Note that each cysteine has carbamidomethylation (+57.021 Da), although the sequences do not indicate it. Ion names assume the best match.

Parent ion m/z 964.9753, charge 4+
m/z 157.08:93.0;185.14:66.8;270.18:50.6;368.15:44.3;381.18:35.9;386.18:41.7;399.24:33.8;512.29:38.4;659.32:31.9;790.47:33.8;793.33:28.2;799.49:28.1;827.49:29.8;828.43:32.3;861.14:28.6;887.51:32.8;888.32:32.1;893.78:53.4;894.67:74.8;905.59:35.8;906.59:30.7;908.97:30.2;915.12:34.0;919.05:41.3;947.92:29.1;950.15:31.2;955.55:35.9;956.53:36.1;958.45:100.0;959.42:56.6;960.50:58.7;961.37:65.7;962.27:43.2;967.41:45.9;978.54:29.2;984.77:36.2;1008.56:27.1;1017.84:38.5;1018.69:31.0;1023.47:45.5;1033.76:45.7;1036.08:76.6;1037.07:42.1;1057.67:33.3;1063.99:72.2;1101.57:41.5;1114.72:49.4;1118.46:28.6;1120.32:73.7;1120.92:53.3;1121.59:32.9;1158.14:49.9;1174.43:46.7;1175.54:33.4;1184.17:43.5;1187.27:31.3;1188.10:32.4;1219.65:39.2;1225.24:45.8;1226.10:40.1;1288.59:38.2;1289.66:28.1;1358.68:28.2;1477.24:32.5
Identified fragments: y8 = 958.45, a2 = 157.08, y19^2 = 1036.08, y31^3 = 1120.32, b2 = 185.14, prec-18^4 = 960.50, y8 M+1 = 959.42, y2 = 270.18, y32^3 = 1158.14, y10 = 1174.43, b28^3 = 967.41, y34^3 = 1225.24, b30^3 = 1023.47, b4-18 = 368.15, b4 = 386.18, y4 = 512.29, b9 = 905.59, y3 = 399.24, y6 = 790.47, y10 M+1 = 1175.54, b9-18 or y16^2 = 887.51, y5 = 659.32, y25^3 = 908.97, b16-18^2 = 827.49, y18-18^2 = 978.54, b23^3 = 799.49
Candidate sequences:
* AINSLGIHVLDSSR[+10.0083]PTDPLSHSSNSSSEPAMFIEDK[+8.0142], 99%
Precursor mass error: +0.4 ppm | Intensity explained: 46% | Bond coverage: 14 of 35 | Source protein: ATPase WRNIP1 (WRNIP1, Q96S55) | Protein positions: 392-427 | Order taken from the database: A1-I2, N3-S4, G6-V9, L10-D11, S12-D17, P18-S23, N24-S26, S27-E28, P29-A30, D35-K36

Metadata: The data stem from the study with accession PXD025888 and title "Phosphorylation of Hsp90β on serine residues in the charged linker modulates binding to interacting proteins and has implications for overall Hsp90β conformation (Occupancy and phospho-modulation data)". The sample is from Homo sapiens. The instrument used was Orbitrap Fusion. Fragment m/z values are accurate only to about 0.5.